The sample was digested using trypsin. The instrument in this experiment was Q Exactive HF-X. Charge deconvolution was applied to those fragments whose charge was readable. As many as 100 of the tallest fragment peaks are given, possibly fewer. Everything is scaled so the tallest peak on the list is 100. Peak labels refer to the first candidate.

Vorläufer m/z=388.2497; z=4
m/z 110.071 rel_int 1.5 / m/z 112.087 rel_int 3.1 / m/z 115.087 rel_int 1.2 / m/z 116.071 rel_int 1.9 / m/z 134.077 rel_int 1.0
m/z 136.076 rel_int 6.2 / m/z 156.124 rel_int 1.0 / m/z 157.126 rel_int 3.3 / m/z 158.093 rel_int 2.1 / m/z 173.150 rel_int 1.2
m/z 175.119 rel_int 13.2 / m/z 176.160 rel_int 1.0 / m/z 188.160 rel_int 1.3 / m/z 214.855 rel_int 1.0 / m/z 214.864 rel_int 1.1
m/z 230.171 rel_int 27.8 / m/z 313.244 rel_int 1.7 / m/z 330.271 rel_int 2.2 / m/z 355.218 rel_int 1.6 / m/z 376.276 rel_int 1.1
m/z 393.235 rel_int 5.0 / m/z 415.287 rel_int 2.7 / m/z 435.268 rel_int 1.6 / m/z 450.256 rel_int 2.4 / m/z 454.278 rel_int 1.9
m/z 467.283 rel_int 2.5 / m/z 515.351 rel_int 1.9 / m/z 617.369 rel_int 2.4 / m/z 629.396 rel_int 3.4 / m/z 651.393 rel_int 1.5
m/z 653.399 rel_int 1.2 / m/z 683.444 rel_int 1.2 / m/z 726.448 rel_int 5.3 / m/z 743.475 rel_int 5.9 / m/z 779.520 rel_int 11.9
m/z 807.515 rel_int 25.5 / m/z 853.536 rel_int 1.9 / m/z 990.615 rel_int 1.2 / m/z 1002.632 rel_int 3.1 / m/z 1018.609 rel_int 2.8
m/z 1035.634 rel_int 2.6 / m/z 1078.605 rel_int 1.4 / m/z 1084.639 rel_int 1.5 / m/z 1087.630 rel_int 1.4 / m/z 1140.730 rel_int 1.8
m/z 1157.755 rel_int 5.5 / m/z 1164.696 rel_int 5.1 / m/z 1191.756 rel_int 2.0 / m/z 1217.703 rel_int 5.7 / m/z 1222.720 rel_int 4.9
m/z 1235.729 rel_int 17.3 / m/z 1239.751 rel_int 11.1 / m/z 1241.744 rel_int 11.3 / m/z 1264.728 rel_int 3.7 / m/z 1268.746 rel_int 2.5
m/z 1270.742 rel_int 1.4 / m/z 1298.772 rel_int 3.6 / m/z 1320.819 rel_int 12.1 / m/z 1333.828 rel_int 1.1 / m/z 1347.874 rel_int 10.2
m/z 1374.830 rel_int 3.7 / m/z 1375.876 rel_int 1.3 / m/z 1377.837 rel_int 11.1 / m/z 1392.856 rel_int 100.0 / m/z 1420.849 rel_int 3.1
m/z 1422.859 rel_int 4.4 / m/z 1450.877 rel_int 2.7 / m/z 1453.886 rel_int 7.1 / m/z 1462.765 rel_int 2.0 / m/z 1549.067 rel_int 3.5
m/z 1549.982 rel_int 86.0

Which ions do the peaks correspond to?
y1 +R = 175.12, y4 +PNK(tmt) = 743.48, y6 +GK(tmt) = 1157.76, b1 +(tmt)-Y = 393.24, b2 +G = 450.26, b3 +K(tmt) = 807.52, b5 +PN = 1018.61, b6 +K(tmt) = 1375.88, y1-NH3 = 158.09, y2-NH3 = 515.35, y3-NH3 = 629.40, y4-NH3 = 726.45, y6-NH3 = 1140.73, a3 = 779.52, a5 = 990.62, a6 = 1347.87, precursor = 1549.98, imm R-NH3 = 112.09, imm Y = 136.08, cleaved tag = 230.17

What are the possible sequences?
(tmt)-YGK(tmt)PNK(tmt)R (confident, 99%)

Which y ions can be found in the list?
y1, y4 and y6.

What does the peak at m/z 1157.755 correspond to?
At m/z 1157.755 the ion is y6, which denotes the last 6 residues (GKPNKR), charge 1+.

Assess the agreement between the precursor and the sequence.
Calc. m/z 388.2500, error -0.8 ppm.

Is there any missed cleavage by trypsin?
Total missed: 1 (after K6).